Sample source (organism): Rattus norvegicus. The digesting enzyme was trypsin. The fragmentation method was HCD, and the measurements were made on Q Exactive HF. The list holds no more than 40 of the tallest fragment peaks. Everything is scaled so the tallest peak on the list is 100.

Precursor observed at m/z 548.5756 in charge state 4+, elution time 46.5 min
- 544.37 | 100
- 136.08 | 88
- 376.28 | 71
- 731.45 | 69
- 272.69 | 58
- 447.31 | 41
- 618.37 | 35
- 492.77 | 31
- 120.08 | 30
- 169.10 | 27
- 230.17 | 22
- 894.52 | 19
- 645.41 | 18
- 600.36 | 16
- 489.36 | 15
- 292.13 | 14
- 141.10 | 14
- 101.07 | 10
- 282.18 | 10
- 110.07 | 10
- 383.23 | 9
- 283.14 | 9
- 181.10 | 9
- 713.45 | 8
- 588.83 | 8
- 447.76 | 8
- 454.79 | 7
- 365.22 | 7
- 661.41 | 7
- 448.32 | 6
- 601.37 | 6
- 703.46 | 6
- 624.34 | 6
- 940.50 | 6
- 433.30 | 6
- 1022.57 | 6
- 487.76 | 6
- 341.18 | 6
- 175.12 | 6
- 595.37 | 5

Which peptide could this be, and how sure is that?
- (tmt)-ISSTLYQATAPALTPAK(tmt) (confidence 99%)

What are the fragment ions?
544.37 = y3, 136.08 = immonium Y, 376.28 = y1, 731.45 = b5, 272.69 = y3 2+, 447.31 = y2, 618.37 = b4, 169.10 = int AP, 230.17 = whole tag, 894.52 = b6, 645.41 = y4, 600.36 = b4-H2O, 292.13 = int YQ, 141.10 = int AP-CO, 101.07 = immonium Q, 282.18 = int PAL, 383.23 = int PALT, 713.45 = b5-H2O, 454.79 = y7-H2O 2+, 703.46 = a5, 1022.57 = b7, 341.18 = int ATAP